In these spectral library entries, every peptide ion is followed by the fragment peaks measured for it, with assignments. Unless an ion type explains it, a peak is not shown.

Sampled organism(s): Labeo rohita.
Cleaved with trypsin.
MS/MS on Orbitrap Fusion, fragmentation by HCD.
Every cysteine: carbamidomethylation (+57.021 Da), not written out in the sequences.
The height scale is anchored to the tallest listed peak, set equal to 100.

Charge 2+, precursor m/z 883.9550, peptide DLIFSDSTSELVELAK
120.080	38	imm F
129.101	9	y1-H2O
147.112	12	y1
201.122	64	a2
229.117	100	b2
342.200	46	b3
350.133	9	int FSD
460.275	19	y4
888.494	14	y8
989.548	10	y9
1191.596	32	y11
1278.629	42	y12
1279.627	46	y12 M+1
1425.696	33	y13
1426.701	41	y13 M+1
Chance of being right: 99%

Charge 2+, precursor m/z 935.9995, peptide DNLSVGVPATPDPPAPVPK
129.101	9	y1-H2O
201.122	7	int LS
230.075	20	b2
244.128	6	int SVG
244.162	6	y2
270.143	7	int PAT
343.157	12	b3
412.179	17	b4-H2O
430.188	7	b4
440.286	6	y4
462.268	6	int PPAPV
511.247	10	b5-H2O
568.269	5	b6-H2O
569.245	9	b6-NH3
586.281	12	b6
608.376	6	y6
667.334	9	b7-H2O
668.320	7	b7-NH3
685.347	8	b7
705.424	100	y7
917.490	13	y9
1018.531	5	y10
1186.632	88	y12
1285.694	6	y13
1342.714	16	y14
Chance of being right: 99%

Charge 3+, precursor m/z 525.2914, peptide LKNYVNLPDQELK
129.101	22	y1-H2O
130.085	6	y1-NH3
136.074	32	imm Y
147.111	11	y1
213.085	10	int PD
242.184	7	b2
250.116	6	int NY-CO
260.195	10	y2
278.112	6	int NY
341.142	12	int PDQ
365.189	31	y6²⁺
373.133	6	int DQE
377.179	7	int NYV
470.184	21	int PDQE
517.292	12	y4
519.290	6	b4
583.267	7	int PDQEL
618.349	6	b5
632.321	19	y5
714.384	7	b12²⁺
715.369	10	b6-NH3
729.372	100	y6
732.399	18	b6
956.498	6	y8
Chance of being right: 99%

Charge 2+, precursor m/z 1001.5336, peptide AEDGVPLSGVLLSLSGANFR
173.090	5	a2
175.117	5	y1
183.148	12	int PL-CO
201.085	10	b2
211.142	11	int PL
244.127	8	int SGV
272.122	9	int DGV
298.176	6	int PLS
316.111	7	b3
373.133	30	b4
444.206	35	a5
454.263	15	int PLSGV
472.200	13	b5
564.284	8	y5
567.347	7	int PLSGVL
651.316	14	y6
764.399	12	y7
765.931	14	y15²⁺
851.431	34	y8
964.515	22	y9
1077.596	25	y10
1176.661	7	y11
1233.683	17	y12
1320.719	18	y13
1321.721	26	y13 M+1
1530.854	71	y15
1531.853	100	y15 M+1
Chance of being right: 99%